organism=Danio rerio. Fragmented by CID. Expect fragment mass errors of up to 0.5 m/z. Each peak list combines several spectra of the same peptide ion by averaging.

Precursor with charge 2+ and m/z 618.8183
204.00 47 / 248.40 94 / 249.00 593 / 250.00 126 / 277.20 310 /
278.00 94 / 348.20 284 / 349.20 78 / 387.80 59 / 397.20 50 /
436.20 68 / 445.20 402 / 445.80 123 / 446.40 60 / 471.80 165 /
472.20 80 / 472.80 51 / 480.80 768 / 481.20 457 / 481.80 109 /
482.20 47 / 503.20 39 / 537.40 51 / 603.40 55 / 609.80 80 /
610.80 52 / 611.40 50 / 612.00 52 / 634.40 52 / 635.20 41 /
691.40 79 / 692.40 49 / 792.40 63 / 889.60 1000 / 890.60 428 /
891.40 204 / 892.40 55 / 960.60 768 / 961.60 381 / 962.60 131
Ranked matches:
  YIAPTGPTGTMK, high
Chemical formula: C55H89N13O17S | Intensity explained: 64% | Order not shown by the fragments: Y1-I2, P7-T8, G9-K12
Explained peaks:
889.60,y9
480.80,y10++
960.60,y10
890.60,y9 M+1
445.20,b4 or y9++
961.60,y10 M+1
277.20,b2
348.20,b3
471.80,y10-H2O++
609.80,prec-H2O++
691.40,y7
436.20,y4
792.40,y8
603.40,b6
634.40,y6